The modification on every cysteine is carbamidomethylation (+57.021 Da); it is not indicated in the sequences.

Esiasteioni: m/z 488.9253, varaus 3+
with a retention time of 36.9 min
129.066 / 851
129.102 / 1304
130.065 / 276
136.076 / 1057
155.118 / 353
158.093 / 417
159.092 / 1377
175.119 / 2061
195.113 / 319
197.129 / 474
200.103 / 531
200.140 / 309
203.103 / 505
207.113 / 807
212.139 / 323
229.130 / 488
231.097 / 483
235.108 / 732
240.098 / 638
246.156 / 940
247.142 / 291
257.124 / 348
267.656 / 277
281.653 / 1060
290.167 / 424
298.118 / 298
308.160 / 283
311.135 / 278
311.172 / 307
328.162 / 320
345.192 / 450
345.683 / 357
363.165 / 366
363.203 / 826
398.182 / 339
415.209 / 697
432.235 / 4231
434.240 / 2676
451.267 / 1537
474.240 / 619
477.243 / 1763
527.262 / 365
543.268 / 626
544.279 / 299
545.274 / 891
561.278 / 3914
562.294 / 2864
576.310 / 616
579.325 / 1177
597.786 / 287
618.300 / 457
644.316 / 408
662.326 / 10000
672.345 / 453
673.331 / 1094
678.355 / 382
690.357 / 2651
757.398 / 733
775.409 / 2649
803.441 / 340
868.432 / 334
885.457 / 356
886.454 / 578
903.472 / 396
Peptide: KAYAQQLTEWAR
Posterior probability: 99%
Other contenders: none found
Molecular formula: C66H101N19O19; Monoisotopic mass: 1463.7521 Da; Mass error: +1.3 ppm; Cleavages seen: 10 of 11; Protein match: Protein kinase C and casein kinase substrate in neurons protein 2 (PACSIN2, Q9UNF0); Position in protein: 53-64; Organism: Homo sapiens; Neutral mass: 1463.754 Da
Labelled peaks:
175.119  y1 +R
246.156  y2 +A
432.235  y3 +W
561.278  y4 +E
662.326  y5 +T
775.409  y6 +L
903.472  y7 +Q
200.140  b2 +KA
363.203  b3 +Y
434.240  b4 +A
562.294  b5 +Q
281.653  b5++
690.357  b6 +Q
345.683  b6++
803.441  b7 +L
158.093  y1-NH3
229.130  y2-NH3
415.209  y3-NH3
543.268  y4-H2O
644.316  y5-H2O
757.398  y6-H2O
885.457  y7-H2O
345.192  b3-H2O
545.274  b5-NH3
672.345  b6-H2O
673.331  b6-NH3
200.103  internal-AQ
203.103  internal-TE-CO
207.113  internal-AY-CO
231.097  internal-TE
235.108  internal-AY
257.124  internal-QQ
328.162  internal-AQQ
363.165  internal-YAQ
136.076  imm. Y
159.092  imm. W

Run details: Source species: Homo sapiens. The method of fragmentation was HCD.